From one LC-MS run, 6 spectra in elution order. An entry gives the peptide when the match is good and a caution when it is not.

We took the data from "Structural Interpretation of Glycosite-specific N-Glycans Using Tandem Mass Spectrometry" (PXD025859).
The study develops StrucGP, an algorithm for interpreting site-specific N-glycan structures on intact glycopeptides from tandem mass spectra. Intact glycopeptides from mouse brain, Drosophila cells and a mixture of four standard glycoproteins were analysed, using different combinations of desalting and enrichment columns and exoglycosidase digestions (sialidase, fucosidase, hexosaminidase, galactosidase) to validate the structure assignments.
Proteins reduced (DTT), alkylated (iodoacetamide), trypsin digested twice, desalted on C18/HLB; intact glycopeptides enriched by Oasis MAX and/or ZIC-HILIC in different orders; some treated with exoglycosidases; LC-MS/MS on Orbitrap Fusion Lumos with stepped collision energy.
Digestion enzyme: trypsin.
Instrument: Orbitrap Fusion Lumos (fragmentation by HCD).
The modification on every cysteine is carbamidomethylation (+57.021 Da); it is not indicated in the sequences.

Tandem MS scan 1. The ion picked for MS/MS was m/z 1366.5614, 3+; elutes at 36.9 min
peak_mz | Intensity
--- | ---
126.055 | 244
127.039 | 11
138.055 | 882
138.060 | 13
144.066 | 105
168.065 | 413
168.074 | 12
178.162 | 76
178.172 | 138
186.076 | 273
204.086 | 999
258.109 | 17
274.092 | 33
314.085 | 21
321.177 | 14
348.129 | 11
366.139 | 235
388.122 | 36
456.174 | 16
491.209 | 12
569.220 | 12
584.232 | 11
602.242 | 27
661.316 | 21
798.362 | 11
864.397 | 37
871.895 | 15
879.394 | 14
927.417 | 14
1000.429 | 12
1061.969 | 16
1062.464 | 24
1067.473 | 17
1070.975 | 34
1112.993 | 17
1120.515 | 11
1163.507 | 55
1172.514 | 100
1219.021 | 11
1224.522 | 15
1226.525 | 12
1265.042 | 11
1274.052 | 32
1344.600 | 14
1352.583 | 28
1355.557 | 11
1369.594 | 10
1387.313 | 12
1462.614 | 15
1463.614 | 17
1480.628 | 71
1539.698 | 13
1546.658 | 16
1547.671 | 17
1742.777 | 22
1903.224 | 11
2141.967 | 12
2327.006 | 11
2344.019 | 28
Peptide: ESQEQPVSDSHQQPNESSK carrying about 1956 Da of N-glycan of unsettled composition, taking the precursor as the M+1 isotope peak
Estimated confidence: 0.90
Ion assignments:
m/z 321.177: y3
m/z 661.316: y6
m/z 1539.698: y14
m/z 602.242: b5
m/z 798.362: b7
m/z 1000.429: b9
m/z 1224.522: b11
m/z 1352.583: b12
m/z 1480.628: b13
m/z 456.174: b4-H2O
m/z 584.232: b5-H2O
m/z 1462.614: b13-H2O
m/z 1463.614: b13-NH3
m/z 138.055: HexNAc fragment
m/z 144.066: HexNAc fragment
m/z 168.065: HexNAc-2H2O
m/z 186.076: HexNAc-H2O
m/z 204.086: HexNAc
m/z 366.139: HexHexNAc
m/z 1070.975: Y0 2+
m/z 1172.514: Y1 2+
m/z 1274.052: Y2 2+
m/z 2344.019: Y1
m/z 258.109: int. QE

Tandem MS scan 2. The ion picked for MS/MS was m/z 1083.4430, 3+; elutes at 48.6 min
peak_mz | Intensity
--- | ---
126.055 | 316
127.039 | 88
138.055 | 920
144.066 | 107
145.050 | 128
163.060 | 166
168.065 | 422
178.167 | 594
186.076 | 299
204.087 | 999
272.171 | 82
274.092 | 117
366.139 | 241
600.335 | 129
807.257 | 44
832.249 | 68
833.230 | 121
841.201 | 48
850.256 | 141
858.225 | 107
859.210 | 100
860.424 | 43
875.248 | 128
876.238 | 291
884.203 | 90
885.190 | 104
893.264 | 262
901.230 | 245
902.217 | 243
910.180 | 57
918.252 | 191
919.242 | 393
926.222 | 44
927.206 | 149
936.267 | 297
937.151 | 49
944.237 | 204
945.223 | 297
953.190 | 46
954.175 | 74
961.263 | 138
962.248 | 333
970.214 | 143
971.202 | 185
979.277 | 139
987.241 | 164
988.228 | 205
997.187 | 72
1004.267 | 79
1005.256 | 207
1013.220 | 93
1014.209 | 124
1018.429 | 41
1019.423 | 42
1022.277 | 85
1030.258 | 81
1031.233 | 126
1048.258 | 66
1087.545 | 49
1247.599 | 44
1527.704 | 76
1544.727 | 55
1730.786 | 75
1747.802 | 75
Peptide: no confident match

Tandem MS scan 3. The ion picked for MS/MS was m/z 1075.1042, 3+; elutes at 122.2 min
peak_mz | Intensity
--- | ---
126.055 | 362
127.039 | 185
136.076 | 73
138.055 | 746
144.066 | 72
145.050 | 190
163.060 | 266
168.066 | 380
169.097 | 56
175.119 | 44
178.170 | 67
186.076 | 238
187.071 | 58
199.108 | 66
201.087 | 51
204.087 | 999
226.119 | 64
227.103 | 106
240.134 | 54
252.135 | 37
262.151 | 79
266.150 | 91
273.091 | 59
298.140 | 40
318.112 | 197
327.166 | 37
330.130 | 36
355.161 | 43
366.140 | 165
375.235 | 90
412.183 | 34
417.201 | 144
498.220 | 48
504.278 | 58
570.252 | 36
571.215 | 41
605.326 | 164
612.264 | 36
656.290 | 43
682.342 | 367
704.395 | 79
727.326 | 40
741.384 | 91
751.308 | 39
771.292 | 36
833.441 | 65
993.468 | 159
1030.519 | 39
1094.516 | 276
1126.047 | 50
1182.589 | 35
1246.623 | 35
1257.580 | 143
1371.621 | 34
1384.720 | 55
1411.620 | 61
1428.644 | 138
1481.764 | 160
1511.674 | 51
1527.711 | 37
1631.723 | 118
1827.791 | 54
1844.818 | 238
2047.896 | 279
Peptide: DAMVGN[Glycan:HexNAc2Hex6]YTCEVTELSR
Estimated confidence: 0.90
Calculated mass: 3222.2837 Da | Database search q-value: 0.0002
Ion assignments:
m/z 175.119: y1
m/z 262.151: y2
m/z 375.235: y3
m/z 504.278: y4
m/z 605.326: y5
m/z 704.395: y6
m/z 833.441: y7
m/z 993.468: y8
m/z 1094.516: y9
m/z 1257.580: y10
m/z 1371.621: y11
m/z 1428.644: y12
m/z 1527.711: y13
m/z 187.071: b2
m/z 318.112: b3
m/z 751.308: b7
m/z 1411.620: y12-NH3
m/z 571.215: b6-NH3
m/z 138.055: HexNAc fragment
m/z 144.066: HexNAc fragment
m/z 168.066: HexNAc-2H2O
m/z 186.076: HexNAc-H2O
m/z 204.087: HexNAc
m/z 366.140: HexHexNAc
m/z 1844.818: Y0
m/z 2047.896: Y1
m/z 136.076: imm. Y

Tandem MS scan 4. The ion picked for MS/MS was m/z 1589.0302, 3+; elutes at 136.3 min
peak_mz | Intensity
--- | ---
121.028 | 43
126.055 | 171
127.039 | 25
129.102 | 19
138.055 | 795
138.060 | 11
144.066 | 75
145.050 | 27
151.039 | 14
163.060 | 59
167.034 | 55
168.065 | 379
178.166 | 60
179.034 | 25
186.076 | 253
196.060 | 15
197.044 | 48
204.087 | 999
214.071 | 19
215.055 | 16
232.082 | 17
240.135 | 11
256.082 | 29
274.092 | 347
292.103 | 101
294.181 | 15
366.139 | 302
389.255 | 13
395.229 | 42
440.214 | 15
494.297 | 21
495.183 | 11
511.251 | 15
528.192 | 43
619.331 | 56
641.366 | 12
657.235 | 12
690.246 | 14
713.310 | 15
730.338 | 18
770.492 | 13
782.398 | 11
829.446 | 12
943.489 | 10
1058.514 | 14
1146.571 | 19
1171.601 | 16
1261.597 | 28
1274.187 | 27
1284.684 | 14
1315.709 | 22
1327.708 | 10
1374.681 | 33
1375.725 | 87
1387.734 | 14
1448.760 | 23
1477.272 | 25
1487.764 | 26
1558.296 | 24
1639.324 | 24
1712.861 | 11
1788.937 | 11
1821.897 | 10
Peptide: unassigned

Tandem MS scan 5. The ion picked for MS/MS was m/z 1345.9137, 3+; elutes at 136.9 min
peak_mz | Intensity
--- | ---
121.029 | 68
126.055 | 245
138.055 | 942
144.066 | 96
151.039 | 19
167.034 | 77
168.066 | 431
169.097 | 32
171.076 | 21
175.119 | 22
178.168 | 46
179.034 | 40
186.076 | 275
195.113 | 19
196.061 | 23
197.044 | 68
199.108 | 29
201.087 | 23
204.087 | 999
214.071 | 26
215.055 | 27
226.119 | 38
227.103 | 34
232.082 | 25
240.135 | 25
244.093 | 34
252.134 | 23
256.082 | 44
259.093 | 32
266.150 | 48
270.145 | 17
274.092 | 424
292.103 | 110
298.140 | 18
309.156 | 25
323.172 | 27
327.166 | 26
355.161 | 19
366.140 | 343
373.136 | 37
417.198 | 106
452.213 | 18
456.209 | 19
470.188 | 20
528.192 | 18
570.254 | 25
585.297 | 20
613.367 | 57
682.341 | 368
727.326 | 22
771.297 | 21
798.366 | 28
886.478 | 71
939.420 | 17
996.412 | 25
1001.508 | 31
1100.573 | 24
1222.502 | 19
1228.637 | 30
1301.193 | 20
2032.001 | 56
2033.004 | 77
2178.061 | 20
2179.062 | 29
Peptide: SGGNATLQVDSWPVIER with an N-glycan of about 2206 Da, composition not settled, taking the precursor as the M+1 isotope peak
Estimated confidence: 0.90
Ion assignments:
m/z 175.119: y1
m/z 613.367: y5
m/z 886.478: y7
m/z 1001.508: y8
m/z 1100.573: y9
m/z 1228.637: y10
m/z 138.055: HexNAc fragment
m/z 144.066: HexNAc fragment
m/z 168.066: HexNAc-2H2O
m/z 186.076: HexNAc-H2O
m/z 204.087: HexNAc
m/z 274.092: NeuAc-H2O
m/z 292.103: NeuAc
m/z 366.140: HexHexNAc
m/z 528.192: Hex2HexNAc
m/z 2032.001: Y1
m/z 2178.061: Y1+Fuc
m/z 2033.004: Y1 isotope
m/z 2179.062: Y1+Fuc isotope

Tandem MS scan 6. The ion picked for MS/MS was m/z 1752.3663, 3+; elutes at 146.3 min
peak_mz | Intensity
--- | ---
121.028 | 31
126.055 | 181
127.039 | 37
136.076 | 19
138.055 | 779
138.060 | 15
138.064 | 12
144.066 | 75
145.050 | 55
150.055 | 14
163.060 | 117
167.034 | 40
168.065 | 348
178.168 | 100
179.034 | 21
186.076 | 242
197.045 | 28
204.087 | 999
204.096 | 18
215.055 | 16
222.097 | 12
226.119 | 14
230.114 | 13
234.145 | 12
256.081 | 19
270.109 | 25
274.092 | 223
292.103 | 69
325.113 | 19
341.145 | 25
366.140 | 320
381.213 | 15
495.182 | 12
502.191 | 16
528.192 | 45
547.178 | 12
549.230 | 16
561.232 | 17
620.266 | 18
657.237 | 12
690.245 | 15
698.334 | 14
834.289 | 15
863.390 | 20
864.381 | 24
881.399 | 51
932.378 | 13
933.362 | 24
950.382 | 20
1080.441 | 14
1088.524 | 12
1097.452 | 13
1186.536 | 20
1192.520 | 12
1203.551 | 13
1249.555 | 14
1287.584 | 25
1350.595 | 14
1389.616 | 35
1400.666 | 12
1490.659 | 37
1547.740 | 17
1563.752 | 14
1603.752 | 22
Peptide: none found